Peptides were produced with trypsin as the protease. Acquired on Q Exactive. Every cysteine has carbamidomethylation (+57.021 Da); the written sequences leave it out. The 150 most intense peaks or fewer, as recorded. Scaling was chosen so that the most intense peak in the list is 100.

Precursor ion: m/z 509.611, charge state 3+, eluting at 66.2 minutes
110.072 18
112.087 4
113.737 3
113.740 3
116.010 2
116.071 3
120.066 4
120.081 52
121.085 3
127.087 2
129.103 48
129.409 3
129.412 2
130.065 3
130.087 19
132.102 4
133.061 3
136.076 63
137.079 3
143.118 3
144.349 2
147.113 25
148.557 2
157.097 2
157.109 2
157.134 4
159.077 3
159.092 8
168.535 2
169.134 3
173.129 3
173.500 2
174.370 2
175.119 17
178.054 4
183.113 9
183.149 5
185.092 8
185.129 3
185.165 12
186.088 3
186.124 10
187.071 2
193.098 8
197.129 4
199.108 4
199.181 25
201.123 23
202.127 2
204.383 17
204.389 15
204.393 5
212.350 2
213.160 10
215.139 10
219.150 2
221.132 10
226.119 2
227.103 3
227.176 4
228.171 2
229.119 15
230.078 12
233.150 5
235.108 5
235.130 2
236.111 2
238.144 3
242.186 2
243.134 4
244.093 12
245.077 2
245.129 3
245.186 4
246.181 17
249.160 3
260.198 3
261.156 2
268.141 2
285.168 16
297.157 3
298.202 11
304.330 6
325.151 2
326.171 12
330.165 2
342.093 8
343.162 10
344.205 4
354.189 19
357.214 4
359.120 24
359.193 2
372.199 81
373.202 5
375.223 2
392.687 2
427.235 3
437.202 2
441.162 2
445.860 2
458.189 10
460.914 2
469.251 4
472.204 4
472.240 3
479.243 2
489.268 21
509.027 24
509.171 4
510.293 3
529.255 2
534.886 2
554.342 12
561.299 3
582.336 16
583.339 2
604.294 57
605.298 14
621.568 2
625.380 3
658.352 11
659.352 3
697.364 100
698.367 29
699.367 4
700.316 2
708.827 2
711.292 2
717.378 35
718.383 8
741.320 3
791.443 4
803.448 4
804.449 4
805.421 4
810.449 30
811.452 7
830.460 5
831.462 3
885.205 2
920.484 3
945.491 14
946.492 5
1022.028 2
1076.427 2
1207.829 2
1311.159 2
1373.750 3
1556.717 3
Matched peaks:
mz,ion
147.11,y1
246.18,y2
375.22,y3
489.27,y4
604.29,y5
717.38,y6
359.19,y6++
830.46,y7
945.49,y8
285.17,b2
372.20,b3
469.25,b4
235.13,b4++
582.34,b5
697.36,b6
810.45,b7
129.10,y1-H2O
130.09,y1-NH3
228.17,y2-H2O
357.21,y3-H2O
472.24,y4-NH3
268.14,b2-NH3
354.19,b3-H2O
344.21,a3
554.34,a5
157.10,internal SP-CO
185.09,internal SP
199.18,internal LI-CO
201.12,internal ID-CO
227.18,internal LI
229.12,internal ID
230.08,internal DN
244.09,internal NE
326.17,internal PID
343.16,internal IDN
359.12,internal DNE
458.19,internal DNEV
472.20,internal IDNE
112.09,immonium R-NH3
202.13,internal ID-CO iso1
373.20,b3 iso1
583.34,b5 iso1
605.30,y5 iso1
698.37,b6 iso1
699.37,b6 iso2
718.38,y6 iso1
811.45,b7 iso1
831.46,y7 iso1
946.49,y8 iso1
Best candidate: RQSPIDLIDNEVK
Probability correct: 0.99
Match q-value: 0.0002
Neutral mass: 1525.811 Da